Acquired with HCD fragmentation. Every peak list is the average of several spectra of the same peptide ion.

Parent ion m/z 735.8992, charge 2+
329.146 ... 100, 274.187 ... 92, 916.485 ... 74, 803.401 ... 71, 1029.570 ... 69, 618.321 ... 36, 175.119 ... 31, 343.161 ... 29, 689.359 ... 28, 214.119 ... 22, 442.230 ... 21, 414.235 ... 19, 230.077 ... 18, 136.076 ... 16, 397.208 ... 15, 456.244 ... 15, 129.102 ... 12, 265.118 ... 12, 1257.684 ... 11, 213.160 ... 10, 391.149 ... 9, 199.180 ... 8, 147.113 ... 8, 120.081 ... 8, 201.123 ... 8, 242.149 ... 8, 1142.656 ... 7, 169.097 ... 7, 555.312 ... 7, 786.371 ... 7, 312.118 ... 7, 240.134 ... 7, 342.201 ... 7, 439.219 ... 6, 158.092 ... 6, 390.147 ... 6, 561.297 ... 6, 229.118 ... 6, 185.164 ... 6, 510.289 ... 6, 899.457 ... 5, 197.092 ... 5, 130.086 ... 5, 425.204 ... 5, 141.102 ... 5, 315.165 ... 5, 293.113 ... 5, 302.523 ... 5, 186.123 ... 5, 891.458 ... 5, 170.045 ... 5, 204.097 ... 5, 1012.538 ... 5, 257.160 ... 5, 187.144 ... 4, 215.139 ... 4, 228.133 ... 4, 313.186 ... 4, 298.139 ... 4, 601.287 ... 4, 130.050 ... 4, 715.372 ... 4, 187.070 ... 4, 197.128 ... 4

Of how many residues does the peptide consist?
Residue count: 14.

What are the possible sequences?
VNDILLNAGATDVR (firm, 99%)

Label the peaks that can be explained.
158.092 -> y1-NH3; 175.119 -> y1; 186.123 -> a2; 197.092 -> b2-NH3; 201.123 -> DI-CO internal; 214.119 -> b2; 228.133 -> LN internal; 229.118 -> DI internal; 230.077 -> ND internal; 257.160 -> y2-NH3; 274.187 -> y2; 312.118 -> b3-NH3; 329.146 -> b3; 342.201 -> DIL internal; 343.161 -> NDI internal; 414.235 -> a4; 425.204 -> b4-NH3; 442.230 -> b4; 456.244 -> NDIL internal; 555.312 -> b5; 561.297 -> y5; 618.321 -> y6; 689.359 -> y7; 786.371 -> y8-NH3; 803.401 -> y8; 899.457 -> y9-NH3; 916.485 -> y9; 1012.538 -> y10-NH3; 1029.570 -> y10; 1142.656 -> y11; 1257.684 -> y12

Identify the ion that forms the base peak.
m/z 329.146 is b3: the first 3 residues (VND), charge 1+.

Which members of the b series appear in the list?
b2, b3, b4 and b5.

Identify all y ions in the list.
y1, y2, y5, y6, y7, y8, y9, y10, y11 and y12.